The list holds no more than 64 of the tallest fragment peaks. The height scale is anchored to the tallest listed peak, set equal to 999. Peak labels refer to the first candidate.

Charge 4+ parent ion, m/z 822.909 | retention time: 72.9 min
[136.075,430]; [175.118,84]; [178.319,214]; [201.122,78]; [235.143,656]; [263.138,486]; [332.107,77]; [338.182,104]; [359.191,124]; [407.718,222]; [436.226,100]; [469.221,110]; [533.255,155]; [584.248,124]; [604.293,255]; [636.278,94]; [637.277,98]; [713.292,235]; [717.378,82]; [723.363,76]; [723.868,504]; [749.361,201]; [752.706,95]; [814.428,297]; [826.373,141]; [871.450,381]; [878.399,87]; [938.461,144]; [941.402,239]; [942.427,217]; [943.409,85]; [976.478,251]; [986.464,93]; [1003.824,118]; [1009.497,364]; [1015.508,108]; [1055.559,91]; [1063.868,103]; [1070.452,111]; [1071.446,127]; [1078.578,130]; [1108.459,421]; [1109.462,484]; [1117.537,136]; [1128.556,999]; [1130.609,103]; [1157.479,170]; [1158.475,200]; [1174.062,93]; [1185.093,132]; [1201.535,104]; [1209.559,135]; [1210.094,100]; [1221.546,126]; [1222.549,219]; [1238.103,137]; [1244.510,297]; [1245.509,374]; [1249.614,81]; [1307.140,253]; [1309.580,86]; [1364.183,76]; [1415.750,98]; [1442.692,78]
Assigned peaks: 136.075 [Imm-Y] | 201.122 [SI internal] | 235.143 [a2] | 263.138 [b2] | 359.191 [y3] | 407.718 [y8^2+] | 436.226 [y9^2+] | 533.255 [y5] | 604.293 [y6] | 717.378 [y7] | 752.706 [y21^3+] | 814.428 [y8] | 871.450 [y9] | 938.461 [y26^3+] | 976.478 [y27^3+] | 1009.497 [y28^3+] | 1015.508 [y19^2+] | 1055.559 [y11] | 1117.537 [b19^2+] | 1128.556 [y21^2+] | 1174.062 [b20^2+] | 1185.093 [y22^2+] | 1238.103 [b22^2+] | 1249.614 [y23^2+] | 1307.140 [y24^2+]
Top hit: VYVNSIDEIPEAHRPC(+125.05)AVDLAGPLASSPDK
ID confidence: 99%
Other contenders: none in contention
Cleavages seen: 16 of 29 | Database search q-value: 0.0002 | Protein match: Imidazole glycerol phosphate synthase hisHF (FGENESH: predicted gene_1.639, A0A0K3C7J2) | Neutral mass: 3287.607 Da | Residues the ladder does not order: V1-Y2, S5-I6, P10-E11, A12-D19, P28-K30

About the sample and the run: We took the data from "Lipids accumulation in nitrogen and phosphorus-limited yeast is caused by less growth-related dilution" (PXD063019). The study covers Yarrowia lipolytica and Rhodotorula toruloides. Experimental condition: strain: IFO0880; material: cells; method: label-free data-dependent acquisition, Orbitrap Fusion Lumos. Enzyme used for proteolysis: trypsin. Fragmentation type: HCD.